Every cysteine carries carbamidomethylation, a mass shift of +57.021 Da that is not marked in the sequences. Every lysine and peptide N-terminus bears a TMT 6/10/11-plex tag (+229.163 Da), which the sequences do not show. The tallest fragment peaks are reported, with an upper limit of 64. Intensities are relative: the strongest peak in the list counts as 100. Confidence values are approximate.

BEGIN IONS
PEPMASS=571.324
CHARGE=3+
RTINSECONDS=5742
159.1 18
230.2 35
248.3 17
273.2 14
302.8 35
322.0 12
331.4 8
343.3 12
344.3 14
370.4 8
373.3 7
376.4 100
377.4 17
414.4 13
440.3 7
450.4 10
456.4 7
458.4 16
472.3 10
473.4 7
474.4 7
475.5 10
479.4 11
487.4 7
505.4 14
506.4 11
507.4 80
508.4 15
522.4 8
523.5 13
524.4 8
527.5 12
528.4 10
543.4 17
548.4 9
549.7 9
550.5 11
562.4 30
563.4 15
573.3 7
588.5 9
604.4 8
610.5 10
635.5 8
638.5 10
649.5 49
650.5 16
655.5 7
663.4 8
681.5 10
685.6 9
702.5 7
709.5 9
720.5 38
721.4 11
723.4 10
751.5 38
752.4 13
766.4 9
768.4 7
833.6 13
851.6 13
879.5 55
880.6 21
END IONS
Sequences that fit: {"NYPFQIASWK": "secure, 99%"}
Modifications: only the fixed ones
Elemental formula: C77[13C]8H124N16[15N]2O19
Calculated monoisotopic mass: 1710.9499 Da
Matched intensity: 58%
Bond coverage: 9 of 9
Protein: 4-trimethylaminobutyraldehyde dehydrogenase (ALDH9A1, P49189)
Protein positions: 157-166
Taxon: Homo sapiens
Cleavage: one end was not made by the enzyme
Ion assignments:
159.1  imm W
302.8  b3++
344.3  b1
376.4  y1
377.4  y1 isotope
440.3  b5++
479.4  a2
507.4  b2
508.4  b2 isotope
523.5  b7-H2O++
562.4  y2
604.4  b3
649.5  y3
650.5  y3 isotope
702.5  y4-H2O
720.5  y4
721.4  y4 isotope
723.4  a4
751.5  b4
752.4  b4 isotope
833.6  y5
879.5  b5
880.6  b5 isotope

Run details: Sample origin: Homo sapiens. Digested with trypsin. Fragment spectra were generated by HCD and measured on Orbitrap Fusion. Fragments were measured at unit resolution, so match them within 0.5 m/z.